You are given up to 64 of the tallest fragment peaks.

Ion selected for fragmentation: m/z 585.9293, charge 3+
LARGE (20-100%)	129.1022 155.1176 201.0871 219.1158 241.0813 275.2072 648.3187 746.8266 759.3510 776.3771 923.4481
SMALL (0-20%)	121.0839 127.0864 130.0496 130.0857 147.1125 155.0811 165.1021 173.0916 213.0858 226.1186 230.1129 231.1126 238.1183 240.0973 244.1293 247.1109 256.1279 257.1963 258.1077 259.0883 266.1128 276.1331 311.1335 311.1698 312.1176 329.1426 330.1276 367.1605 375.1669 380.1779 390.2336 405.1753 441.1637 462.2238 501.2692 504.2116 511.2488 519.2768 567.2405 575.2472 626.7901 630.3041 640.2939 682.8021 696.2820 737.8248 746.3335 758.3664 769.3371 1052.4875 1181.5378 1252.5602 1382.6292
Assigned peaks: 129.1022 (y1-H2O) | 130.0857 (y1-NH3) | 147.1125 (y1) | 173.0916 (int(EA-CO)) | 201.0871 (int(EA)) | 219.1158 (a2) | 230.1129 (int(QE-CO)) | 240.0973 (int(QE-H2O)) | 244.1293 (int(DK)) | 247.1109 (b2) | 257.1963 (y2-H2O) | 258.1077 (int(QE)) | 275.2072 (y2) | 276.1331 (int(FQ)) | 311.1335 (int(QEA-H2O)) | 311.1698 (b3-CH4SO) | 312.1176 (int(EAE-H2O)) | 329.1426 (int(QEA)) | 330.1276 (int(EAE)) | 375.1669 (b3) | 380.1779 (y6-NH3^2+) | 390.2336 (y3) | 405.1753 (int(EFQ)) | 462.2238 (y7^2+) | 501.2692 (y4-H2O) | 504.2116 (b4) | 511.2488 (b5-CH4SO) | 519.2768 (y4) | 575.2472 (b5) | 626.7901 (y10^2+) | 630.3041 (y5-H2O) | 640.2939 (b6-CH4SO) | 648.3187 (y5) | 746.3335 (y12-H2O^2+) | 746.8266 (y12-NH3^2+) | 758.3664 (y6-H2O) | 759.3510 (y6-NH3) | 769.3371 (b7-CH4SO) | 776.3771 (y6) | 923.4481 (y7) | 1052.4875 (y8) | 1181.5378 (y9) | 1252.5602 (y10)
Shortlist:
  M(ox)VQEAEEFQEEDKK, 0.99
Formula: C73H114N18O30S | Monoisotopic mass: 1754.7669 Da | Precursor error: -0.5 ppm | Matched intensity: 77% | Cleavages seen: 12 of 13 | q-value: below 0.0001 | Protein match: Uncharacterized protein (PANT1444_LOCUS8548, A0A7S0EII7) | Location: 558-571 | Species: Phaeocystis antarctica | Order not fixed by the main ion series: M1-V2

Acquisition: Sample from Phaeocystis antarctica. Protein cleavage by trypsin. Measured on Q Exactive.